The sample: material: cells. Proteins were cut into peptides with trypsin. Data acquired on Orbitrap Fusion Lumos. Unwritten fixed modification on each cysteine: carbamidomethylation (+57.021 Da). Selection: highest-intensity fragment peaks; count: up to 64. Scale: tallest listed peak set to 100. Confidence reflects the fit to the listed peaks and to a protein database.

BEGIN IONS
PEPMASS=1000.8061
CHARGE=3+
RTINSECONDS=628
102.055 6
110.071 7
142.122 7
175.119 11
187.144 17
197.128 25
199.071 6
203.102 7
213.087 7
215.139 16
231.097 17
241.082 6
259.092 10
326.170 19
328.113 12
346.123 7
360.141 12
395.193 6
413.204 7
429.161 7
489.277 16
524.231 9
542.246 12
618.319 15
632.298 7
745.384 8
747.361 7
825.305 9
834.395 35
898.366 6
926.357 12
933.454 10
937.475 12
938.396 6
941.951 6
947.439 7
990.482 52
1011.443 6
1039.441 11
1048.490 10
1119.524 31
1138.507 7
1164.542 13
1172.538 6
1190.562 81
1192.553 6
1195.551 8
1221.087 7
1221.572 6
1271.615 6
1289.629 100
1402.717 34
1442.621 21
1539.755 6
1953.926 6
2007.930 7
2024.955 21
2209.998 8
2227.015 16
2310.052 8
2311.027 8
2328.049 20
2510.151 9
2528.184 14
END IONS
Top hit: LTEESLTSDAANDNHIVAEGVSEESLNR
Est. probability: 0.99
PTMs: none
Theoretical neutral mass: 2999.3956 Da
Explained intensity: 79%
Bond coverage: 19 of 27
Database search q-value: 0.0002
Neutral mass: 2999.396 Da
Residues whose order the peaks leave open: L1-T2, S8-D9, N12-H15, S25-N27
Annotation:
y1: 175.119
y4: 489.277
y5: 618.319
y6: 747.361
y7: 834.395
y8: 933.454
y9: 990.482
y10: 1119.524
y11: 1190.562
y12: 1289.629
y13: 1402.717
y17(2+): 941.951
y18: 1953.926
y19: 2024.955
y21: 2227.015
y22: 2328.049
y22(2+): 1164.542
y23(2+): 1221.087
y24: 2528.184
b2: 215.139
y12-H2O: 1271.615
y19-NH3: 2007.930
y21-NH3: 2209.998
y22-H2O: 2310.052
y22-NH3: 2311.027
y24-H2O: 2510.151
b2-H2O: 197.128
b3-H2O: 326.170
b5-H2O: 542.246
a2: 187.144
int(TE-CO): 203.102
int(TE-H2O): 213.087
int(TE): 231.097
int(EE-H2O): 241.082
int(EE): 259.092
int(EES-H2O): 328.113
int(EES): 346.123
int(TEE): 360.141
immonium E: 102.055
immonium H: 110.071